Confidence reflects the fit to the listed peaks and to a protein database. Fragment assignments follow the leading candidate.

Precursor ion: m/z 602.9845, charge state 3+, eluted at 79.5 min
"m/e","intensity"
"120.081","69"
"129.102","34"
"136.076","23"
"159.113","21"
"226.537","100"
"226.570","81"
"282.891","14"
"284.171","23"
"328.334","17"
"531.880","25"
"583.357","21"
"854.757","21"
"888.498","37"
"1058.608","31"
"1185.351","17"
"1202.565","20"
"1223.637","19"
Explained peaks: [(284.17, "y2"), (583.36, "y5"), (888.50, "y8"), (1058.61, "y10"), (129.10, "y1-H2O"), (120.08, "imm(F)")]
Best match: VNSVDSFGLGTFVSLHK, strong
PTMs: none; Chemical formula: C82H127N21O25; Mass error: +0.3 ppm; Cleavages seen: 4 of 16; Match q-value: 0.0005; Stretches of unproven order: V1-F7, G8-L9, G10-F12, V13-L15, H16-K17

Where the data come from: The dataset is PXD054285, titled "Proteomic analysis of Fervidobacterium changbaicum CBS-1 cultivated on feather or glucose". This one is from Fervidobacterium changbaicum. The sample: strain: CBS-1; genome: CP026721. Digestion protease: trypsin. Instrument | Orbitrap Exploris 480.